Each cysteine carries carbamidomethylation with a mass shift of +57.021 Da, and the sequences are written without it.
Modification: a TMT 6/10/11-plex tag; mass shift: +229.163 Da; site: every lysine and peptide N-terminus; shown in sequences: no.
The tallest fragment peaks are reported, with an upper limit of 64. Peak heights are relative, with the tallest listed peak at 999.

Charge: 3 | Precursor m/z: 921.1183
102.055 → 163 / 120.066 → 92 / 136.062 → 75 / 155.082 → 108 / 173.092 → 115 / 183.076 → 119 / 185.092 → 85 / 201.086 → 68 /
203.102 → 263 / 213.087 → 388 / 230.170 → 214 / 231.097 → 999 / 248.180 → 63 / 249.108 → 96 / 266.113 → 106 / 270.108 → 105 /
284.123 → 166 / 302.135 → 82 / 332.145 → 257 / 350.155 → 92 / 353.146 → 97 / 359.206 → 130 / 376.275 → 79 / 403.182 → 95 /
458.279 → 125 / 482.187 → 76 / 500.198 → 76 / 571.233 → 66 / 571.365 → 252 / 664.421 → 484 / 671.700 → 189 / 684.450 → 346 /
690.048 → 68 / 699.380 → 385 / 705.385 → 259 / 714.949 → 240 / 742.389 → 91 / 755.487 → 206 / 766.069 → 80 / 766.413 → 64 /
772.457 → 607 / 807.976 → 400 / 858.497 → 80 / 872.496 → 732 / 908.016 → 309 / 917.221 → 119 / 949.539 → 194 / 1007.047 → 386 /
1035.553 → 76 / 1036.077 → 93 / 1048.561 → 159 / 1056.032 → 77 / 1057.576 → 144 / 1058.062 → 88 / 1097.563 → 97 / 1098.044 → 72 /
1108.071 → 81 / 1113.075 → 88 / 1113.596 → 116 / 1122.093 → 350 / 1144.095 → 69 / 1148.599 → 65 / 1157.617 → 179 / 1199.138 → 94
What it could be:
* EVLLASQKTDAEAT[Phospho]DTEATET [0.95]
Monoisotopic mass: 2760.3360 Da
Precursor error: -1.1 ppm
Intensity explained: 68%
Cleavages seen: 14 of 20
Source protein: Small ribosomal subunit protein bS16m (MRPS16, Q9Y3D3)
Organism: Homo sapiens
Neutral mass: 2760.333 Da
Annotated peaks:
102.055: y1-18
120.066: y1
155.082: int. AT-18
173.092: int. AT
183.076: int. AE-18
201.086: int. AE
230.170: whole tag
231.097: y2-18
249.108: y2
284.123: int. TEA-18
302.135: int. TEA
332.145: y3-18
350.155: y3
403.182: y4-18
458.279: b2
571.365: b3
664.421: b8^2+
684.450: b4
714.949: b9^2+
755.487: b5
772.457: b10^2+
807.976: b11^2+
872.496: b12^2+
908.016: b13^2+
949.539: b14-98^2+
1007.047: b15-98^2+
1056.032: b15^2+
1057.576: b16-98^2+
1058.062: b16-98^2+ isotope
1097.563: b16-18^2+
1098.044: b16-17^2+
1122.093: b17-98^2+
1157.617: b18-98^2+

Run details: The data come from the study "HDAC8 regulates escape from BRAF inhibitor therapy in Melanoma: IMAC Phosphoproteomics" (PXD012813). The material is from Homo sapiens. Recorded for this sample: material: melanoma cell line cells; extract: IMAC phosphoserine/phosphothreonine enrichment (phosphotyrosine IP flow-through); fraction: fraction 06. Acquisition instrument: Q Exactive.